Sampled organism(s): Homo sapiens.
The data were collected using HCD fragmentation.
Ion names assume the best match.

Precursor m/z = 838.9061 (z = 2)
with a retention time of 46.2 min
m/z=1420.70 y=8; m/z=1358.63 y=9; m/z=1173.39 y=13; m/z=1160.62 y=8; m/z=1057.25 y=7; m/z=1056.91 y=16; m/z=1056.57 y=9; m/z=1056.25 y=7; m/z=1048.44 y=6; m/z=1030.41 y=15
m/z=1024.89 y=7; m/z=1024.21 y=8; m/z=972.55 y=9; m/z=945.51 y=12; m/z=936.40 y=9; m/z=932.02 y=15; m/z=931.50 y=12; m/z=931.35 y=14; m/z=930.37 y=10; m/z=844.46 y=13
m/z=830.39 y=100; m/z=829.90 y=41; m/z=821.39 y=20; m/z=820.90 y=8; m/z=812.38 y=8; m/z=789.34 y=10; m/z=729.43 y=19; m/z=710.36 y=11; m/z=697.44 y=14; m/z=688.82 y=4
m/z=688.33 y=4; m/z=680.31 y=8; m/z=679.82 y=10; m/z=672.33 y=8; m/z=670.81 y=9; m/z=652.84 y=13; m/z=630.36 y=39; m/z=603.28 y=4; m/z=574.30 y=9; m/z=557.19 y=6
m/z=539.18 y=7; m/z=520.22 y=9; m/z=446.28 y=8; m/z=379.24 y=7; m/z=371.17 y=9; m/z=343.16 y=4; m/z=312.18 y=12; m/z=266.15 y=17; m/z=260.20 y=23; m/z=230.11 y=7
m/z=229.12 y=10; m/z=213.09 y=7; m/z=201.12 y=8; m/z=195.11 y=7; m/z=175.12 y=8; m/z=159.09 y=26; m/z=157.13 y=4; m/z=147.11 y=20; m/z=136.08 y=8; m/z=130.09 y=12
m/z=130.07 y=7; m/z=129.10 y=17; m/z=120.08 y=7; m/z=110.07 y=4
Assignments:
ion	m/z
y1	147.11
y2	260.20
y3	446.28
y5	630.36
y6	729.43
y7	844.46
y8	972.55
y10	1160.62
y12^2	652.84
y13^2	710.36
y1-H2O	129.10
y1-NH3	130.09
b6-NH3	557.19
b9-H2O	930.37
b9-NH3	931.35
b10-NH3	1030.41
a2	230.11
precursor-H2O^2	829.90
precursor-NH3^2	830.39
internal PSW	371.17
Imm-W	159.09
Shortlist:
* QEDGSGMKDVPSWLK 99%
Elemental formula: C72H113N19O25S | Calculated mass: 1675.7876 Da | Precursor error: +6.0 ppm | Intensity explained: 53% | Organism: Homo sapiens | Precursor neutral mass: 1675.798 Da | Stretches of unproven order: Q1-E2, G4-S5, G6-M7, P11-S12